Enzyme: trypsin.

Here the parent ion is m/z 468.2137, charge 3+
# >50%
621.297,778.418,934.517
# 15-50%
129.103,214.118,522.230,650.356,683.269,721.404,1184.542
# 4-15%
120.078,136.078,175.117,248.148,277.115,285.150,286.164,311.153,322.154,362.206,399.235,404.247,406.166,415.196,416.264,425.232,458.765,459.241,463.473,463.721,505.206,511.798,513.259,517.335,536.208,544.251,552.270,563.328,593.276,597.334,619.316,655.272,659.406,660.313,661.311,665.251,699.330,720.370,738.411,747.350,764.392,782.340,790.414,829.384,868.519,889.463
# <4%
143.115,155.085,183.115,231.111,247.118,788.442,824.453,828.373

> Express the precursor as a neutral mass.
Neutral mass = 3 × (m/z − 1.00728) = 1401.619 Da.

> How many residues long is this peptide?
Residues: 12.

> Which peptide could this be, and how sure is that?
FEEGGYVVC(cam)NTK (almost certain, 99%)

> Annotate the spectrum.
621.297 → y5
522.230 → y4
683.269 → b6
129.103 → y1-H2O
655.272 → a6
720.370 → y6
311.153 → y5²⁺
277.115 → b2
362.206 → y3
505.206 → y4-NH3
782.340 → b7
665.251 → b6-H2O
120.078 → Imm-F
136.078 → Imm-Y
406.166 → b3

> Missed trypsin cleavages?
Missed sites: 0.

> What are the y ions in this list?
y3, y4, y5 and y6.